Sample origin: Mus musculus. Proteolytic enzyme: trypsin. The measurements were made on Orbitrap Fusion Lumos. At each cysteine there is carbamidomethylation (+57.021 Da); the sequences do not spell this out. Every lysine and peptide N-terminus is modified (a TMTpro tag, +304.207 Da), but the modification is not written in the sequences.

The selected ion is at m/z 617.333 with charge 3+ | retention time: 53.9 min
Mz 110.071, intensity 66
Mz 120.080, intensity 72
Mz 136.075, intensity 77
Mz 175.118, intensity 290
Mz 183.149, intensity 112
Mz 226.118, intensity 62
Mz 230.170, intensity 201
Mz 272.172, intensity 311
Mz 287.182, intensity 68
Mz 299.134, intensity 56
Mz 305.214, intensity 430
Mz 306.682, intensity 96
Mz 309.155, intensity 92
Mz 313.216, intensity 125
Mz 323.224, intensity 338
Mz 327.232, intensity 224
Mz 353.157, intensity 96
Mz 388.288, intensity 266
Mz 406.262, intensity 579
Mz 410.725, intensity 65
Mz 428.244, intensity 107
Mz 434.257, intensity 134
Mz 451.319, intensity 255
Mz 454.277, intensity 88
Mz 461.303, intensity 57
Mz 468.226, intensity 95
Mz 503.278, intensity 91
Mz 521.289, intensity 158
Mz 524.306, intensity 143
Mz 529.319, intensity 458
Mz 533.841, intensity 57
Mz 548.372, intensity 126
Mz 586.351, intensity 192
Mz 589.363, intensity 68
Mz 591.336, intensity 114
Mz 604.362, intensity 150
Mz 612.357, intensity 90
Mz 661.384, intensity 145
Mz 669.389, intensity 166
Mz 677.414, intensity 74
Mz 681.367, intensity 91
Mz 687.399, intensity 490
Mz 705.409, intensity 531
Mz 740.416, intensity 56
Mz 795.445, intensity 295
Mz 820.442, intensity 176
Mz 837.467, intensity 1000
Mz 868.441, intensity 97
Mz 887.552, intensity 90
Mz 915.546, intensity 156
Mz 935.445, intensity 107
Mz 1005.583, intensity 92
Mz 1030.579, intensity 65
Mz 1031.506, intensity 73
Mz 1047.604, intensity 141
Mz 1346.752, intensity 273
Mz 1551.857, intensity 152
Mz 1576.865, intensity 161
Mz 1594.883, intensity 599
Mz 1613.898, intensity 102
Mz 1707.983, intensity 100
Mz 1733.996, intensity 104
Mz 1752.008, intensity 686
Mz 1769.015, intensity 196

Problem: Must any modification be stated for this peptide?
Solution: Affirmative: phosphorylation on T9.

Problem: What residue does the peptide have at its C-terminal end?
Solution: Residue: arginine (R).

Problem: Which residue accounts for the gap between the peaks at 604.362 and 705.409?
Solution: Gap: 101.047 | Match: threonine (T) | Residue mass: 101.048

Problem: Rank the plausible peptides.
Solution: TPTTPLPQT(+79.97)PTRR (98%)

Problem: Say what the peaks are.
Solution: y1 175.12; y4 529.32; y7 935.45; y7++ 468.23; b1 406.26; b3 604.36; b4 705.41; b6 915.55; y5-H3PO4 612.36; y5-H3PO4++ 306.68; y6-H3PO4 740.42; y7-H3PO4 837.47; y8-NH3 1031.51; y9-H3PO4 1047.60; y9-H3PO4++ 524.31; y12-H3PO4 1346.75; b3-H2O 586.35; b4-H2O 687.40; a4 677.41; a6 887.55; int. PQ 226.12; tag ion 305.21

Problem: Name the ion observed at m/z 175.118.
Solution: m/z 175.118, ion y1, the last residue (R), charge 1+.

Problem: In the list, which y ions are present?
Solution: y1, y4 and y7.

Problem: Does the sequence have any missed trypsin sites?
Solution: Missed after R12; count 1.

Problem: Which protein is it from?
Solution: Fibroblast growth factor receptor substrate 2 (Frs2, Q8C180), residues 455 to 467.